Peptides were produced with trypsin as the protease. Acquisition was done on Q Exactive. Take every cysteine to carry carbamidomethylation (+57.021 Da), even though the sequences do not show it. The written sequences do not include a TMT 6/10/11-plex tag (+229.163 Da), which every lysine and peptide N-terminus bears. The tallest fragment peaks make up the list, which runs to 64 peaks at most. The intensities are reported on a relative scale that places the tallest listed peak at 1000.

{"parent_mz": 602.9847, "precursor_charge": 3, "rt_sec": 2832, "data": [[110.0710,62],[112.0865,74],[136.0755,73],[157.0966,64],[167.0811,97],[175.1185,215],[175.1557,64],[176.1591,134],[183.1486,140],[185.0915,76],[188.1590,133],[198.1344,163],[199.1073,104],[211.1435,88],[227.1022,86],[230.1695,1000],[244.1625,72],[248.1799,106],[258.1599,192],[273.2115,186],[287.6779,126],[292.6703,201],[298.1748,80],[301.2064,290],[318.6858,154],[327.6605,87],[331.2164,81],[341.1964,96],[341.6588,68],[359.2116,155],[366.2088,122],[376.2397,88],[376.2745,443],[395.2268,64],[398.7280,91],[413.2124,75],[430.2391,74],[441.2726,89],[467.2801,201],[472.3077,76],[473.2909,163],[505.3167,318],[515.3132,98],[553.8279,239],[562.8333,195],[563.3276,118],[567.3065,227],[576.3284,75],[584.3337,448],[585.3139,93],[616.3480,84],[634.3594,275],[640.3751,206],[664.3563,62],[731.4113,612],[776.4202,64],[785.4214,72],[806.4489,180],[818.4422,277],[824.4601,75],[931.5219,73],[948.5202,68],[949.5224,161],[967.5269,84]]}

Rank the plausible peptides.
ERS[Phospho]PPLSPEEK
Confidence in the match: 99%

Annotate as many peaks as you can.
y1 +K at 376.2745, y2 +E at 505.3167, y3 +E at 634.3594, y4 +P at 731.4113, y4++ at 366.2088, y5 +S at 818.4422, y6 +L at 931.5219, b1 +E at 359.2116, b2 +R at 515.3132, b2++ at 258.1599, b3++ +S[Phospho] at 341.6588, y3-H2O at 616.3480, b3-H3PO4 at 584.3337, b3-H3PO4++ at 292.6703, b4-H3PO4++ at 341.1964, a1 at 331.2164, int PLS at 298.1748, int PPLS at 395.2268, imm. R-NH3 at 112.0865, cleaved tag at 230.1695

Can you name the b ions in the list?
b1, b2 and b3.